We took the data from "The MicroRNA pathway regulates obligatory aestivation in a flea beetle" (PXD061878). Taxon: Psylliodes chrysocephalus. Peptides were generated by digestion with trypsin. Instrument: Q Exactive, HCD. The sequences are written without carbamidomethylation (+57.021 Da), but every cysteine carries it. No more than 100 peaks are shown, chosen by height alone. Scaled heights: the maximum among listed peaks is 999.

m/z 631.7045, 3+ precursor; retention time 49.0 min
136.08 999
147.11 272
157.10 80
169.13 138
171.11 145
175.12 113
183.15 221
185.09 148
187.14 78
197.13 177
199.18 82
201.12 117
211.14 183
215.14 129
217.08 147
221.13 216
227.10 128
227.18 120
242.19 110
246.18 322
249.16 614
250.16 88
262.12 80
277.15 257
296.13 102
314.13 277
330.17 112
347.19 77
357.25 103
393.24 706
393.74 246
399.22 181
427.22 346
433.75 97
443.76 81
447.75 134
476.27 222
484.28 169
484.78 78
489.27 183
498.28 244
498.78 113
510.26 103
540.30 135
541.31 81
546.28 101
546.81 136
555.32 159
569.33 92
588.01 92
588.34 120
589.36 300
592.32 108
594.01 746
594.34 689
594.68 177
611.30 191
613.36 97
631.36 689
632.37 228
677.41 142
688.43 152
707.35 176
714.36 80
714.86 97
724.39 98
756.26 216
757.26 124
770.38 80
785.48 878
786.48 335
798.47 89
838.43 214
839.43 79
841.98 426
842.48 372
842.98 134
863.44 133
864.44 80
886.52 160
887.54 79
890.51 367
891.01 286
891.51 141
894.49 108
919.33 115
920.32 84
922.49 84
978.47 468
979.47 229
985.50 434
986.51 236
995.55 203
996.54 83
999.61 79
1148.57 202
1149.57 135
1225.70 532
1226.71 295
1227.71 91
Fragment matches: 785.48 = y7; 594.01 = y16+++; 393.24 = y7++; 594.34 = y16+++ M+1; 1225.70 = y11; 841.98 = y15++; 842.48 = y15++ M+1; 890.51 = y16++; 427.22 = b4; 786.48 = y7 M+1; 246.18 = y2; 589.36 = y5; 1226.71 = y11 M+1; 891.01 = y16++ M+1; 314.13 = PSE internal; 147.11 = y1; 393.74 = y7++ M+1; 476.27 = y4; 183.15 = a2; 211.14 = b2; 399.22 = a4; 594.68 = y16+++ M+2; 886.52 = y8; 555.32 = PSEIK internal; 688.43 = y6; 677.41 = y12++; 891.51 = y16++ M+2; 540.30 = b5; 842.98 = y15++ M+2; 447.75 = b8++; 330.17 = SEI internal; 894.49 = b8; 296.13 = PSE-H2O internal; 613.36 = y11++; 1227.71 = y11 M+2; 798.47 = y14++; 443.76 = y8++; 999.61 = y9; 887.54 = y8 M+1
Sequence: IPSEIKPELTPVITEVK
Conf.: confident, 99%
Modifications: none | Explained intensity: 49% | Protein match: Uncharacterized protein (PSYICH_LOCUS3200, A0A9P0CL25) | Residues: 195-211